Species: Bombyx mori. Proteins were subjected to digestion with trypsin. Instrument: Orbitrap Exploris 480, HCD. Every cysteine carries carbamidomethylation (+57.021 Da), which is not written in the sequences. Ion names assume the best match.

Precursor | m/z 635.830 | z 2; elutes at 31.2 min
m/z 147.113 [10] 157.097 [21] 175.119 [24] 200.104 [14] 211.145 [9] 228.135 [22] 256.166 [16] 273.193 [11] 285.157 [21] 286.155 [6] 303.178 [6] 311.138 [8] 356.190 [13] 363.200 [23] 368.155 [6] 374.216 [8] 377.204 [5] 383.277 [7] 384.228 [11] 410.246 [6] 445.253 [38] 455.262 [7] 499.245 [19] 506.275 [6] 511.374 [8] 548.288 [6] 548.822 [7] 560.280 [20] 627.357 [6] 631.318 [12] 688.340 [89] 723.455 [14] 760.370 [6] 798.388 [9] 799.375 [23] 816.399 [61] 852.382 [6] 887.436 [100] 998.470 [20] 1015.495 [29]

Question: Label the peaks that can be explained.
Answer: y1 +R = 175.119, y2 +Q = 303.178, y3 +A = 374.216, y4 +A = 445.253, y5 +D = 560.280, y6 +A = 631.318, y7 +G = 688.340, y8 +Q = 816.399, y9 +A = 887.436, y10 +Q = 1015.495, b2 +VG = 157.097, b3 +V = 256.166, b4 +Q = 384.228, b5 +A = 455.262, y2-NH3 = 286.155, y8-H2O = 798.388, y8-NH3 = 799.375, y10-NH3 = 998.470, y10-H2O++ = 499.245, int. QA = 200.104, int. VQ = 228.135, int. GVQ = 285.157

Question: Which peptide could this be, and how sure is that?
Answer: VGVQAQGADAAQR - very high, 99%
Probable co-eluting peptide: RIIKPDQCIK, charge 2, m/z 635.87; its peaks: y1 = 147.113, b3 = 383.277, b4 = 511.374, y4 = 548.288, b6 = 723.455, y6 = 760.370